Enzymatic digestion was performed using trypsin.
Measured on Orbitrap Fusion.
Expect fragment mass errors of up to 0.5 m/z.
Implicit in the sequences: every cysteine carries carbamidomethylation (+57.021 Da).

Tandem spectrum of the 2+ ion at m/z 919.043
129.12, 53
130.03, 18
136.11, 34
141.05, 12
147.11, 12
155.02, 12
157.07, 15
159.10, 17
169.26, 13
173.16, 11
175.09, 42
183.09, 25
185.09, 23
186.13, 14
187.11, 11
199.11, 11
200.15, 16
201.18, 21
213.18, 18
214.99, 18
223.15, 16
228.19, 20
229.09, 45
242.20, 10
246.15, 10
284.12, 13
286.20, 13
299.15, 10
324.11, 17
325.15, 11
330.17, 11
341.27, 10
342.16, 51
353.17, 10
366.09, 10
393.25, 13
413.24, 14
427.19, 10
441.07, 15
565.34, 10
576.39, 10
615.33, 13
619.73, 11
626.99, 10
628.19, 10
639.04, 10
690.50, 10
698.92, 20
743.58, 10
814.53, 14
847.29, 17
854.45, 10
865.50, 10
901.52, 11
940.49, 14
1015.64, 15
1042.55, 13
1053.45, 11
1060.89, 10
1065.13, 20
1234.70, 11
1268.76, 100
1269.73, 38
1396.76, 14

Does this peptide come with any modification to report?
No, there is none to report.

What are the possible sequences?
EVLVKPEDLAGTLALIR (near certain)

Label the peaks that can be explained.
1268.76 = y12, 342.16 = b3, 229.09 = b2, 175.09 = y1, 1269.73 = y12 13C, 201.18 = a2, 698.92 = y13²⁺, 324.11 = b3-H2O, 157.07 = y1-H2O, 1396.76 = y13, 814.53 = y8, 413.24 = a4, 1042.55 = y10, 1234.70 = b12-H2O, 743.58 = y7, 854.45 = y16²⁺, 576.39 = b11²⁺, 626.99 = b12²⁺

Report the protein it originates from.
DNA translocase FtsK (MSMEG_2690, A0QVT6), residues 894 to 910; it is shared, with other genes numbering 1.